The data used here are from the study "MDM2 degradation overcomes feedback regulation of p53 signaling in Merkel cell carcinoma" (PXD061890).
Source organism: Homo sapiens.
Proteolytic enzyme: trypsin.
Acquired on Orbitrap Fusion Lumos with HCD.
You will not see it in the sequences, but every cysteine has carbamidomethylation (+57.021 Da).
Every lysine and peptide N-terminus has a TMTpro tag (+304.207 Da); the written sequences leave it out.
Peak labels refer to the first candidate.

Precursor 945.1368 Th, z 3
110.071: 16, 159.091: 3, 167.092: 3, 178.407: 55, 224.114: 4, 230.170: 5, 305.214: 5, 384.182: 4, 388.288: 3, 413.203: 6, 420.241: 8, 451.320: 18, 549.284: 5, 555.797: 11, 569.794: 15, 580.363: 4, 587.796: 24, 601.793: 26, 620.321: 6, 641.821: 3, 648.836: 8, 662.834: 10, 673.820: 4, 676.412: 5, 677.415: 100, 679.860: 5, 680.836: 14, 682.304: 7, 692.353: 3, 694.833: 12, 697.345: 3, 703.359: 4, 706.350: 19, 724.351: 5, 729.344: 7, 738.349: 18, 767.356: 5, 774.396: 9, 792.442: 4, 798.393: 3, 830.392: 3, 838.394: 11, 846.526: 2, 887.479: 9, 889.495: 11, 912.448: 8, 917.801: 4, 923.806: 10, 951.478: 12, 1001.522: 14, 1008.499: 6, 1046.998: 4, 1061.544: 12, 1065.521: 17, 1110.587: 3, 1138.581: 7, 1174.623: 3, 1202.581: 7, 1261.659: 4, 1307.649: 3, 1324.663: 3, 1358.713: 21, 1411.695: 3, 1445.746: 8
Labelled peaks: y1 (451.320), y2 (580.363), y3 (677.415), y4 (792.442), y5 (889.495), y7 (1061.544), y8 (1174.623), y9 (1261.659), y10 (1358.713), y10²⁺ (679.860), y11 (1445.746), b1 (420.241), b2 (549.284), b3 (620.321), b4 (767.356), b5 (838.394), b6 (951.478), b7 (1008.499), b8 (1065.521), b9 (1202.581), b9²⁺ (601.793), b10²⁺ (694.833), b11²⁺ (738.349), b13²⁺ (830.392), b4-CH4SO (703.359), b5-CH4SO (774.396), b6-CH4SO (887.479), b8-CH4SO (1001.522), b9-CH4SO (1138.581), b10-CH4SO (1324.663), b11-CH4SO (1411.695), b11-H2O²⁺ (729.344), parent-CH4SO³⁺ (923.806), PSLD internal (413.203), imm(H) (110.071), imm(W) (159.091), cleaved tag (305.214)
What it could be:
* DEAM[Oxidation]AIGGHWSPSLDGPDPEK, secure
PTMs: oxidation on M4; Elemental formula: C111[13C]14H191N27[15N]4O41S; Cleavages seen: 19 of 20; From protein: Cell division cycle and apoptosis regulator protein 1 (CCAR1, Q8IX12); Location: 495-515; Neutral mass: 2832.389 Da; Order taken from the database: D15-G16